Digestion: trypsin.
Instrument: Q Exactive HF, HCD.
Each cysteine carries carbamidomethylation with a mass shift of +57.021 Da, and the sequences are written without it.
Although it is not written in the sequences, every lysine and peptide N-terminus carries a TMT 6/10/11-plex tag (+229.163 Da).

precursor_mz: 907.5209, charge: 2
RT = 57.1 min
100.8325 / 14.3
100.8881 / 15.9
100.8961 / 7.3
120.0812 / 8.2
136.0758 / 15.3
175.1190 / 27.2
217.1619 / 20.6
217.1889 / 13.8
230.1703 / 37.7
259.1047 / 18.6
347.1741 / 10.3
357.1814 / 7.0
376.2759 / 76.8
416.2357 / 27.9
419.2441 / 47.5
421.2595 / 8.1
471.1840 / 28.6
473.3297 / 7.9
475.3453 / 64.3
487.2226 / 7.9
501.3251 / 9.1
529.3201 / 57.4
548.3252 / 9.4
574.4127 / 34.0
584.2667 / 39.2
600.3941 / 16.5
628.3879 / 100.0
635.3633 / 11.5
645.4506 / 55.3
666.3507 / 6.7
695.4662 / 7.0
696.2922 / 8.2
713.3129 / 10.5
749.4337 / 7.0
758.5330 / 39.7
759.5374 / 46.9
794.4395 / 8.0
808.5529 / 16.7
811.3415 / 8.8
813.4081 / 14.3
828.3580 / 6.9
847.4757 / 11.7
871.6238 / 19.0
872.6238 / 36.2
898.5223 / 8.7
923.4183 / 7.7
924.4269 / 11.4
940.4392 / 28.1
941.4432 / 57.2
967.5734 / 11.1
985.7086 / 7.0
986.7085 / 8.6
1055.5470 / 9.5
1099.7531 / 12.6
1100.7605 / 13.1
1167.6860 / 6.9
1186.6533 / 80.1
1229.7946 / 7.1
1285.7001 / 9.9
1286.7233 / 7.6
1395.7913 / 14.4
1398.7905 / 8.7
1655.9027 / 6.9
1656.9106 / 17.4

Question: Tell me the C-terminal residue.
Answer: Arginine [R].

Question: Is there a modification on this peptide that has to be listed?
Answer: No, nothing to report.

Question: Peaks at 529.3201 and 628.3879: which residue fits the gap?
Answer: The residue matching the gap of 99.0678 is valine (V), residue mass 99.0684.

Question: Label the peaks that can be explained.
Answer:
175.1190  y1+
230.1703  cleaved tag
416.2357  b2+
419.2441  y3+
501.3251  a3+
529.3201  b3+
600.3941  a4+
628.3879  b4+
847.4757  y7+
898.5223  parent-H2O++
967.5734  b7+
1167.6860  b9+
1186.6533  y10+
1395.7913  b11+
1398.7905  y12+

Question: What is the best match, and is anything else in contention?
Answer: GELVPLETVLDMLR, almost certain

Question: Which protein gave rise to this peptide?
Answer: Adenylate kinase isoenzyme 1 (Ak1, P39069), residues 64 to 77 (shared; other genes: 1).

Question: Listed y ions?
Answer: y1, y3, y7, y10 and y12.

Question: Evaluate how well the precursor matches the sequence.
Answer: By calculation the m/z is 907.5184, which means an error of +2.8 ppm.